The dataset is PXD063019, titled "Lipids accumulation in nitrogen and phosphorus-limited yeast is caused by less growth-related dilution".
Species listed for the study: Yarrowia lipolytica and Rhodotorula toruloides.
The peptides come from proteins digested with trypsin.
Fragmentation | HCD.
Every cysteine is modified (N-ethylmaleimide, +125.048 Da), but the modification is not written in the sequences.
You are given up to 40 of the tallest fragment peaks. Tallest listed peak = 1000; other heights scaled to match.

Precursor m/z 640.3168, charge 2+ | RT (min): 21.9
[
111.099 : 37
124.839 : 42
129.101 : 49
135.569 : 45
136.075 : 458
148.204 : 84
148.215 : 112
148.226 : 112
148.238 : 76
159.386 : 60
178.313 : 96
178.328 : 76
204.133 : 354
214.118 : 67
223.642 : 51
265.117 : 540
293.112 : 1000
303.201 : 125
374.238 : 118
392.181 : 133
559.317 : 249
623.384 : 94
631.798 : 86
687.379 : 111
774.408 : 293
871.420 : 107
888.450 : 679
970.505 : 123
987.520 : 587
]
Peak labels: 204.133: y2 +GK; 303.201: y3 +V; 374.238: y4 +A; 559.317: y6 +GQ; 687.379: y7 +Q; 774.408: y8 +S; 888.450: y9 +N; 987.520: y10 +V; 293.112: b2 +YE; 392.181: b3 +V; 129.101: y1-H2O; 871.420: y9-NH3; 265.117: a2; 631.798: p-NH3²⁺; 214.118: int. VN; 136.075: Imm-Y
Call: YEVNSQGQAVGK
ID confidence: 0.99
Modifications: none; Chemical formula: C54H86N16O20; Error: -1.1 ppm; Bonds covered: 8 of 11; Observed mass: 1278.619 Da; Peptide ends: one end was not made by the enzyme; Residues the ladder does not order: Y1-E2, G7-Q8, G11-K12